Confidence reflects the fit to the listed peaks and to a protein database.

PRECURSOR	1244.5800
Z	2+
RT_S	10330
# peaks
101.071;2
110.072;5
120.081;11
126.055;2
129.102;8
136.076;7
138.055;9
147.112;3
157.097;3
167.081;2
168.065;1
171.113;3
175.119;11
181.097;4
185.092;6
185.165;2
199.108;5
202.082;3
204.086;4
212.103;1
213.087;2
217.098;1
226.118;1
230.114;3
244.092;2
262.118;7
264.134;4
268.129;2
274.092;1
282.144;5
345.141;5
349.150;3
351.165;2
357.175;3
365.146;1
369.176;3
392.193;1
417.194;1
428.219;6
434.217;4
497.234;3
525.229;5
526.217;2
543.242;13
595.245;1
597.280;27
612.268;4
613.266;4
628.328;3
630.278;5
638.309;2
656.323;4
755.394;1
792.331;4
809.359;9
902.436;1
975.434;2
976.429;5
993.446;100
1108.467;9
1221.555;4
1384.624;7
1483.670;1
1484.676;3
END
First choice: FNSPTTQDLVYIDPSPDYC[Carbamidomethyl]VR via the M+1 peak - 0.90
Chemical formula: C110H163N27O37S
Calculated monoisotopic mass: 2486.1424 Da
Explained intensity: 76%
Bond coverage: 10 of 20
Residues the ladder does not order: F1-N2, P4-V10, P14-S15, P16-D17, C19-V20
Explained peaks:
- y1, 175.119
- y3, 434.217
- y4, 597.280
- y6, 809.359
- y8, 993.446
- y9, 1108.467
- y10, 1221.555
- y11, 1384.624
- b2, 262.118
- b3, 349.150
- y3-NH3, 417.194
- y6-NH3, 792.331
- y8-H2O, 975.434
- internal SP-CO, 157.097
- internal SP-H2O, 167.081
- internal PT-CO, 171.113
- internal PT-H2O, 181.097
- internal SP, 185.092
- internal PT, 199.108
- internal NS, 202.082
- internal TQ-H2O, 212.103
- internal DP, 213.087
- internal TQ, 230.114
- internal QD, 244.092
- internal PSP-H2O, 264.134
- internal PSP, 282.144
- internal TQD, 345.141
- internal QDL, 357.175
- internal PTTQD, 543.242
- internal PTTQDL, 656.323
- immonium Q, 101.071
- immonium F, 120.081
- immonium Y, 136.076
- y8-H2O isotope, 976.429

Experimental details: The sample was prepared from Homo sapiens. Sample details: material: primary fibroblasts; treatment: interleukin 1-beta; extract: cytoplasmic fraction; method: Q Exactive, data-dependent, label-free. The peptides come from proteins digested with trypsin. For these spectra the fragmentation method was HCD.